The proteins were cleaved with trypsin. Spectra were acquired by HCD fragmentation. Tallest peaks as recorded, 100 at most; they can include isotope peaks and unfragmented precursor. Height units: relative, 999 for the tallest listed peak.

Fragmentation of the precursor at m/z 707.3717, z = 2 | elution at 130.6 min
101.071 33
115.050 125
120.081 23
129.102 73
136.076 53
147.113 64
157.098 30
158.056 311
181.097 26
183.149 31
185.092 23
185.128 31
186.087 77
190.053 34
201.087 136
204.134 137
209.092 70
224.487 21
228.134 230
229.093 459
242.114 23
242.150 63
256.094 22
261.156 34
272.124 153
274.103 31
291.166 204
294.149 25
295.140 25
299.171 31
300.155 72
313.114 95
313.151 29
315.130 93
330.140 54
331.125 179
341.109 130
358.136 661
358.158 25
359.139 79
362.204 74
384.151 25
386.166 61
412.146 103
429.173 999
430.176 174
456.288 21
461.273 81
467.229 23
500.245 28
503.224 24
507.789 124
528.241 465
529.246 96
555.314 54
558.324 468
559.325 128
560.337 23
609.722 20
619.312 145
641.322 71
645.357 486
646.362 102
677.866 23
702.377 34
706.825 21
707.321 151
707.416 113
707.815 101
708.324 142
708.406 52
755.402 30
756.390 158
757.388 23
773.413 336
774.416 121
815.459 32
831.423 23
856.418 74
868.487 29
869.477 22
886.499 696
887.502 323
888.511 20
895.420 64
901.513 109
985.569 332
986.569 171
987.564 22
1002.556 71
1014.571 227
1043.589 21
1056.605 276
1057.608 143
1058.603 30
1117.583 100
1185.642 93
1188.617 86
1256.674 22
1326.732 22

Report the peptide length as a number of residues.
Number of residues: 14.

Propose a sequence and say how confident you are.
{"[Carbamyl]-NAEAVLQSPGLSGK": "firm"}

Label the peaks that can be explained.
101.071: imm(Q)
129.102: y(1)-H2O
147.113: y(1)
157.098: SP-CO internal
158.056: b(1)
185.092: SP internal
201.087: AE internal
204.134: y(2)
229.093: b(2)
242.114: SPG internal
242.150: LQ internal
272.124: AEA internal
291.166: y(3)
295.140: QSP-H2O internal
300.155: EAV internal
313.151: QSP internal
330.140: a(3)
341.109: b(3)-NH3
358.136: b(3)
359.139: b(3) iso1
412.146: b(4)-NH3
429.173: b(4)
430.176: b(4) iso1
461.273: y(5)
500.245: a(5)
528.241: b(5)
529.246: b(5) iso1
558.324: y(6)
559.325: y(6) iso1
641.322: b(6)
645.357: y(7)
646.362: y(7) iso1
755.402: y(8)-H2O
756.390: y(8)-NH3
757.388: y(8)-NH3 iso1
773.413: y(8)
774.416: y(8) iso1
856.418: b(8)
868.487: y(9)-H2O
869.477: y(9)-NH3
886.499: y(9)
887.502: y(9) iso1
888.511: y(9) iso2
985.569: y(10)
986.569: y(10) iso1
987.564: y(10) iso2
1056.605: y(11)
1057.608: y(11) iso1
1058.603: y(11) iso2
1185.642: y(12)
1256.674: y(13)

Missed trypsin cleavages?
It has none.

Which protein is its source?
Protein flightless-1 homolog (FLII, Q13045), residues 849 to 862.

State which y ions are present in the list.
y1, y2, y3, y5, y6, y7, y8, y9, y10, y11, y12 and y13.